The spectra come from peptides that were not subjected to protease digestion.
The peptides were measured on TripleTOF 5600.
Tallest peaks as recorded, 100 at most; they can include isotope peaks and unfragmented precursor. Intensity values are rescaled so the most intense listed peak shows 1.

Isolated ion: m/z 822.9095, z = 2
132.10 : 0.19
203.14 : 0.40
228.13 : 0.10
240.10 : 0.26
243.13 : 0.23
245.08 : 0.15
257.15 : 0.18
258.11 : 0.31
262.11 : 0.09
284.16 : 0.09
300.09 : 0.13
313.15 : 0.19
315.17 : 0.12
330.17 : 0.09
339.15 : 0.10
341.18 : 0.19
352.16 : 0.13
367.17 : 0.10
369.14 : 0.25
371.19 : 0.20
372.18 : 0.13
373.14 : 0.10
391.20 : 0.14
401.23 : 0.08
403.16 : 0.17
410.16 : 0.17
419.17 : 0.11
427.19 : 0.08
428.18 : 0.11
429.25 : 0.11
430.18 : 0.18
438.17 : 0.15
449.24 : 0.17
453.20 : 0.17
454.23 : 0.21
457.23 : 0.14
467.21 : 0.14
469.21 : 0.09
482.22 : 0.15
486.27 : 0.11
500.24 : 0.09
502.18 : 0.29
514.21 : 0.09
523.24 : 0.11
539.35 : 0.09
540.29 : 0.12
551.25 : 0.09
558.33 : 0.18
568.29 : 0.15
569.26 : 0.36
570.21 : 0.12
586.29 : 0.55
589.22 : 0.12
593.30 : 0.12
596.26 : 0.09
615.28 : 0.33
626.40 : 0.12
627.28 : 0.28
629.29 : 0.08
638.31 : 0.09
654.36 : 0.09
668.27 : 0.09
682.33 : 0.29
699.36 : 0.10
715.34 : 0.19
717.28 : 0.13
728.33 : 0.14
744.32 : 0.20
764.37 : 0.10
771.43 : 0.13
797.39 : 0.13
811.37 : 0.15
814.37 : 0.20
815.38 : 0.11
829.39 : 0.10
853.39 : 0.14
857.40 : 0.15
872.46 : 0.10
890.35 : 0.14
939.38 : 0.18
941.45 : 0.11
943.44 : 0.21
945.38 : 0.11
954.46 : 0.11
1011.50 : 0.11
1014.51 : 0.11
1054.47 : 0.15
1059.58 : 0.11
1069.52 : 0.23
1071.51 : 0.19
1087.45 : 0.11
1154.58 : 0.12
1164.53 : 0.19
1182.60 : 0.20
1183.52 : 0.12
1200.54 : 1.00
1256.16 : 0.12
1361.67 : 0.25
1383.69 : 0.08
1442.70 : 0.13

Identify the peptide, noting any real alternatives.
INSDGVLDEQELEAL (0.99)

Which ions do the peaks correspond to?
203.14 y2 +AL | 228.13 b2 +IN | 315.17 b3 +S | 430.18 b4 +D | 586.29 b6 +GV | 699.36 b7 +L | 814.37 b8 +D | 943.44 b9 +E | 1071.51 b10 +Q | 1200.54 b11 +E | 1442.70 b13 +LE | 469.21 b5-H2O | 568.29 b6-H2O | 569.26 b6-NH3 | 682.33 b7-NH3 | 797.39 b8-NH3 | 1054.47 b10-NH3 | 1183.52 b11-NH3 | 371.19 QEL internal | 372.18 ELE internal | 373.14 DEQ internal | 457.23 VLDE internal | 500.24 EQEL internal | 502.18 DEQE internal | 815.38 b8 13C